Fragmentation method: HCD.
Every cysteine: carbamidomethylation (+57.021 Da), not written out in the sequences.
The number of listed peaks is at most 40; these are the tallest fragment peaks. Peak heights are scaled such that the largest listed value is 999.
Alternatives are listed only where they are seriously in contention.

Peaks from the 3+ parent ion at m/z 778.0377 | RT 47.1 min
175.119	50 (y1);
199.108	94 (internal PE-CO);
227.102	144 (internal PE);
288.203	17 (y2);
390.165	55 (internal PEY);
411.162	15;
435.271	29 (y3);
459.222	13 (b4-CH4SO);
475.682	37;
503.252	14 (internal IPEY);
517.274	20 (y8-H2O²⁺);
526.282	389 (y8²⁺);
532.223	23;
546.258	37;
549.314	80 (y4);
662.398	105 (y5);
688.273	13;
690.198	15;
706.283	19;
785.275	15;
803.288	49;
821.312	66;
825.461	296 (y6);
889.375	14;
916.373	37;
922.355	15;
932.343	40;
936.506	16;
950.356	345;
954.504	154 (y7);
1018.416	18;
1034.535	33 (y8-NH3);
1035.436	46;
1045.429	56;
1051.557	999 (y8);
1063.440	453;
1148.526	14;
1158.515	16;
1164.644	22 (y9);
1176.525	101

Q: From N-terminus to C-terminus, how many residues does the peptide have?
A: The peptide is 18 residues long.

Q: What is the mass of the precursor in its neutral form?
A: 2331.091 Da, found by subtracting 1.00728 from the m/z and multiplying the difference by 3.

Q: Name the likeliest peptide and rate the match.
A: FIM(+15.99)DNCEELIPEYLNFIR
Assignment confidence: 0.99

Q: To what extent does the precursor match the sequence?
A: Theory gives m/z 778.0378; the error is then -0.1 ppm.

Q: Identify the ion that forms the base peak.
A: For m/z 1051.557, the assignment is y8: the last 8 residues (PEYLNFIR), charge 1+.

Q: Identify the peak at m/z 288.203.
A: At m/z 288.203: y2, corresponding to the last 2 residues (IR), charge 1+.